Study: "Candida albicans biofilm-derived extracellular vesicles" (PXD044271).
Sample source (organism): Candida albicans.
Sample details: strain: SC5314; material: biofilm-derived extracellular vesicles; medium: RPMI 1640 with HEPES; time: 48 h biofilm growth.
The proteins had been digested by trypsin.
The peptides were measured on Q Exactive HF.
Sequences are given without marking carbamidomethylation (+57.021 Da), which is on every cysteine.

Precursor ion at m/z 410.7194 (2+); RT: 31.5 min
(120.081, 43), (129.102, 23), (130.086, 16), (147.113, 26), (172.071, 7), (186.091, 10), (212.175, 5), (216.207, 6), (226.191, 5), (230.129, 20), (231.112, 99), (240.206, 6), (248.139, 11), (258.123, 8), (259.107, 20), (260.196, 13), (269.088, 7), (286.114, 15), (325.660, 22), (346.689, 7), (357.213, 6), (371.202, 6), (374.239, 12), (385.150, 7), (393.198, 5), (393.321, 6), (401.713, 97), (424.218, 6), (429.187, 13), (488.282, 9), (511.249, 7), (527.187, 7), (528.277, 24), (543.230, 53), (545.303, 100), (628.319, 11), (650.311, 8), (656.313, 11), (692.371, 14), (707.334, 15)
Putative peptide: QFGNNLK - confident, 99%
PTMs: none | Chemical formula: C36H57N11O11 | Share of listed intensity explained: 67% | Bond coverage: 6 of 6 | Protein's organism: Candida albicans | Observed mass: 819.424 Da | Termini: one end was not made by the enzyme
Peak annotations: 120.08 [imm(F)], 129.10 [y1-H2O+], 130.09 [y1-NH3+], 147.11 [y1+], 172.07 [internal GN], 248.14 [a2+], 258.12 [b2-H2O+], 259.11 [b2-NH3+], 260.20 [y2+], 286.11 [internal GNN], 346.69 [y6++], 357.21 [y3-NH3+], 374.24 [y3+], 401.71 [precursor-H2O++], 429.19 [b4-H2O+], 488.28 [y4+], 528.28 [y5-NH3+], 543.23 [b5-H2O+], 545.30 [y5+], 656.31 [b6-H2O+], 692.37 [y6+]